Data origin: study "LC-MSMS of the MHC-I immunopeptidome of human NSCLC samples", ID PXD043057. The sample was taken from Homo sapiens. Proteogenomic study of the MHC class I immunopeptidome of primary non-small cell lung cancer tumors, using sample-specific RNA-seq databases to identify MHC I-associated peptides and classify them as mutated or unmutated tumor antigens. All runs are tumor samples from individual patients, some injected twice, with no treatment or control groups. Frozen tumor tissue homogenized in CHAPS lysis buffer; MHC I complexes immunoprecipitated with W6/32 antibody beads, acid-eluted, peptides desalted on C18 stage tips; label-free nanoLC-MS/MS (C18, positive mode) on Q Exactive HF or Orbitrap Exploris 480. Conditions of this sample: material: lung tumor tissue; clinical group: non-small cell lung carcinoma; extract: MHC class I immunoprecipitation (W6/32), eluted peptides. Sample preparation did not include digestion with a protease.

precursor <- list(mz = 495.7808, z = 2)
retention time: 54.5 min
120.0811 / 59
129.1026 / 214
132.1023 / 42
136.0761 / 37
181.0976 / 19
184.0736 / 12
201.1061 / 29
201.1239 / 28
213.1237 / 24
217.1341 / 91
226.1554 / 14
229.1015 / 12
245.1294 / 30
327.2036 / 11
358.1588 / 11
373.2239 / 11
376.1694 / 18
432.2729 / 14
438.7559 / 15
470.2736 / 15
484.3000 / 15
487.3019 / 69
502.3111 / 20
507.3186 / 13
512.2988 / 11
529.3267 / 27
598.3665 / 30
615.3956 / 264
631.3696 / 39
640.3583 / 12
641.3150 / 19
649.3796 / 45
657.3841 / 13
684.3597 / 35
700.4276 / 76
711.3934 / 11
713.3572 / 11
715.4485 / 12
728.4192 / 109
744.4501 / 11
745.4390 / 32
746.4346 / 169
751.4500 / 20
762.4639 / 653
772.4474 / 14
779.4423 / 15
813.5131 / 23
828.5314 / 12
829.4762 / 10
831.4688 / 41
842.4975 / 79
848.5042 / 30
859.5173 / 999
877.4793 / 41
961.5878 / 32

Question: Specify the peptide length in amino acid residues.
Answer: It contains 8 residues.

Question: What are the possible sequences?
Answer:
#1 MPFKRQAL [0.99]

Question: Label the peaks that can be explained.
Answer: {"132.1023": "y1", "487.3019": "y4", "615.3956": "y5", "762.4639": "y6", "859.5173": "y7", "229.1015": "b2", "376.1694": "b3", "470.2736": "y4-NH3", "598.3665": "y5-NH3", "745.4390": "y6-NH3", "373.2239": "y6-NH3^2+", "842.4975": "y7-NH3", "358.1588": "b3-H2O", "201.1061": "a2", "217.1341": "internal PF-CO", "245.1294": "internal PF", "432.2729": "internal FKR", "484.3000": "internal KRQA", "529.3267": "internal PFKR", "657.3841": "internal PFKRQ", "728.4192": "internal PFKRQA", "120.0811": "F immonium"}

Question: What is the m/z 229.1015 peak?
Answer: At m/z 229.1015 the ion is b2, which denotes the first 2 residues (MP), charge 1+.